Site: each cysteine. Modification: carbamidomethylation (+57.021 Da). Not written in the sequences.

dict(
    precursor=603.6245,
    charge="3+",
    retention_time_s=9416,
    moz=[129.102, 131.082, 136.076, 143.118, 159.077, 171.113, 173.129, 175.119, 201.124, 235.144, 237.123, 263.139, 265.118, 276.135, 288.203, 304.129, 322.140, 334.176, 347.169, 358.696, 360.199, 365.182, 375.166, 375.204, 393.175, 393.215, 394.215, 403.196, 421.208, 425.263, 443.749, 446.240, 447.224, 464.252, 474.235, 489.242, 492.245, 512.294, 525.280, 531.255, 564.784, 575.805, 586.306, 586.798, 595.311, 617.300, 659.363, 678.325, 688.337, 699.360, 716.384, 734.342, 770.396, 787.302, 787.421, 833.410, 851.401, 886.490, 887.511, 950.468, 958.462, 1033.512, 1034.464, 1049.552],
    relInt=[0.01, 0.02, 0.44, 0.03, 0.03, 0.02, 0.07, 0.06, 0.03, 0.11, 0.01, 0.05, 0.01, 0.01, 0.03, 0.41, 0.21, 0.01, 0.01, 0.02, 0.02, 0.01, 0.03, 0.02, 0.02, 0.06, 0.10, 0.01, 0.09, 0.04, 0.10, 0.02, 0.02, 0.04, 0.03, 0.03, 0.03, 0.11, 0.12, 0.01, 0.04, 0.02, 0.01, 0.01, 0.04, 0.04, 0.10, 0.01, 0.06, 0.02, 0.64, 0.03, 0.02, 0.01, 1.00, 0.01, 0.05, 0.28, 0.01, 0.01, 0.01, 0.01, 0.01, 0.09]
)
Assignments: 136.076 immonium Y, 173.129 a2, 175.119 y1, 201.124 b2, 360.199 y3, 489.242 y4, 531.255 y9-NH3++, 617.300 y5, 688.337 y6, 851.401 y7, 950.468 y8, 958.462 b8
Interpretation: SLEQWSQVYAQEANR (confidence 99%)
PTMs: none | Share of listed intensity explained: 17% | Stretches of unproven order: S1-L2, E3-Q7, A13-N14

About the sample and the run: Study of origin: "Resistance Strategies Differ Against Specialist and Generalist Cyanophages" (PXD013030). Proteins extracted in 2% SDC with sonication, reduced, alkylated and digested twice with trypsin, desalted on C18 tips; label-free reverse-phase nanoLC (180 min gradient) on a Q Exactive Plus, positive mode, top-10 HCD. Proteolysis: trypsin. Fragmentation type: HCD.